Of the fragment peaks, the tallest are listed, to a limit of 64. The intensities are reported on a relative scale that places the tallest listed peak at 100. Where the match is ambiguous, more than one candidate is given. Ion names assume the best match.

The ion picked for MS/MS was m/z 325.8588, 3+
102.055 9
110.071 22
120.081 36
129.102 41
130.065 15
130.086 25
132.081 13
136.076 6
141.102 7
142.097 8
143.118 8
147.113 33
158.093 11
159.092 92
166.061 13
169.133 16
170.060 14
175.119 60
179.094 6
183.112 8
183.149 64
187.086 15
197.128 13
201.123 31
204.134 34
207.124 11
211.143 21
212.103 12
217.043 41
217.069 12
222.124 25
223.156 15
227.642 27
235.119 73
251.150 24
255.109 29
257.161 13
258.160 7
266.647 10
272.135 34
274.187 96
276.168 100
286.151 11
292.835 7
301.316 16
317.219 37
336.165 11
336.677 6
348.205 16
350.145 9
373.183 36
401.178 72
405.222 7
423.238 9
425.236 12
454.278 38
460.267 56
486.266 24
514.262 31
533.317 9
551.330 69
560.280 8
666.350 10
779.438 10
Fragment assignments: 147.113 y1+ +K, 204.134 y2+ +G, 317.219 y3+ +I, 454.278 y4+ +H, 227.642 y4++, 551.330 y5+ +P, 276.168 y5++, 666.350 y6+ +D, 779.438 y7+ +L, 292.835 y8+++ +P, 197.128 b2+ +VP, 425.236 b4+ +LD, 129.102 y1-H2O+, 130.086 y1-NH3+, 169.133 a2+, 348.205 PHI internal, 350.145 DPH internal, 405.222 PHIG internal, 560.280 PLDPH internal, 110.071 imm(H)
Shortlist:
* VPLDPHIGK, 99%
Modified residues: none; Calculated monoisotopic mass: 974.5549 Da; Mass error: -0.4 ppm; Explained intensity: 32%; Bond coverage: 8 of 8; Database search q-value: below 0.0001; Organism: Mus musculus; Stretches of unproven order: none

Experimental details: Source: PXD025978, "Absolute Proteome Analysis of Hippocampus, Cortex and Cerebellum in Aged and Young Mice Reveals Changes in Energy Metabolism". Sample organism: Mus musculus. The enzyme used for digestion was trypsin. MS/MS on Q Exactive HF, fragmentation by HCD.